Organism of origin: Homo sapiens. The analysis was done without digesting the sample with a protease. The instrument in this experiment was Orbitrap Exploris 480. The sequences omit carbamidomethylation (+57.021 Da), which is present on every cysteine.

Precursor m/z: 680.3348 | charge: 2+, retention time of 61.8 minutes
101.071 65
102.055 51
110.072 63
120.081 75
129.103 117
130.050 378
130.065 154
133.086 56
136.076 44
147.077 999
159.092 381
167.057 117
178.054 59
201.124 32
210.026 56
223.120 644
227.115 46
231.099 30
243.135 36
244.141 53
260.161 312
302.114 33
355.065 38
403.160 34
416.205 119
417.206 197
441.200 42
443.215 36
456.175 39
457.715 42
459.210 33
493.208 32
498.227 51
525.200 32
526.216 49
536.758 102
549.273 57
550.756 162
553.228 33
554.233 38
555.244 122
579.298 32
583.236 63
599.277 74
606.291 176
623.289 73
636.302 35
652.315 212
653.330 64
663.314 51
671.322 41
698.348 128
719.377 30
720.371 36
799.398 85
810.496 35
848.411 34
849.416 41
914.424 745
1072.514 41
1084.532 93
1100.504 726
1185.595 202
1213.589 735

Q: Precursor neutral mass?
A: 1358.655 Da, from (m/z − 1.00728) × 2.

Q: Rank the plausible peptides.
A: SRPEEVTDWLQ
Chance of being right: 0.99

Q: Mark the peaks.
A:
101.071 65 imm(Q)
102.055 51 imm(E)
110.072 63 ?
120.081 75 ?
129.103 117 ?
130.050 378 y1-NH3
130.065 154 ?
133.086 56 ?
136.076 44 ?
147.077 999 y1
159.092 381 imm(W)
167.057 117 ?
178.054 59 ?
201.124 32 int. VT
210.026 56 ?
223.120 644 ?
227.115 46 b2-NH3
231.099 30 ?
243.135 36 y2-NH3
244.141 53 b2
260.161 312 y2
302.114 33 int. DW
355.065 38 ?
403.160 34 int. TDW
416.205 119 ?
417.206 197 ?
441.200 42 ?
443.215 36 ?
456.175 39 ?
457.715 42 b8 2+
459.210 33 int. EEVT
493.208 32 ?
498.227 51 ?
525.200 32 ?
526.216 49 ?
536.758 102 ?
549.273 57 ?
550.756 162 b9 2+
553.228 33 ?
554.233 38 ?
555.244 122 ?
579.298 32 ?
583.236 63 ?
599.277 74 b5
606.291 176 ?
623.289 73 ?
636.302 35 ?
652.315 212 ?
653.330 64 ?
663.314 51 ?
671.322 41 prec-H2O 2+
698.348 128 b6
719.377 30 ?
720.371 36 ?
799.398 85 b7
810.496 35 ?
848.411 34 ?
849.416 41 ?
914.424 745 b8
1072.514 41 a9
1084.532 93 ?
1100.504 726 b9
1185.595 202 a10
1213.589 735 b10

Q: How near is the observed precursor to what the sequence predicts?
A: The error is +6.2 ppm, given a calculated m/z of 680.3306.

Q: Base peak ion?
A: m/z 147.077 corresponds to y1, i.e. the last residue (Q), charge 1+.

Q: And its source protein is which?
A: Epidermal growth factor receptor kinase substrate 8-like protein 3 (EPS8L3, Q8TE67), residues 529 to 539.

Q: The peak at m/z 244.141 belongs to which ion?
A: m/z 244.141 is due to b2, that is, the first 2 residues (SR), charge 1+.